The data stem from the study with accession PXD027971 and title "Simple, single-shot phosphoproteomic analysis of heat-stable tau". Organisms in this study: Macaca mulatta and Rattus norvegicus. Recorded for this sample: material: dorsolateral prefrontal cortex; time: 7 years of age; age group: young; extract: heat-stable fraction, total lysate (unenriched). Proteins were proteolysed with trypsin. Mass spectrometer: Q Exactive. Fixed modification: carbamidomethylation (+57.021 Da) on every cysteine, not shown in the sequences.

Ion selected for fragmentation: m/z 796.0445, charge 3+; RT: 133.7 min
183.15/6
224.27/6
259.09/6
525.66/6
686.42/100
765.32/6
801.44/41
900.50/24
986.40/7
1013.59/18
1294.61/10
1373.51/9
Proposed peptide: DPEKEEEEEEELVDPLTTVR, highly likely
Mods: none; Formula: C100H160N24O43; Mass error: +1.9 ppm; Matched intensity: 86%; Bond coverage: 5 of 19; Observed mass: 2385.112 Da
Peaks accounted for: int EE 259.09, y6 686.42, y7 801.44, y8 900.50, b8 986.40, y9 1013.59, b11 1373.51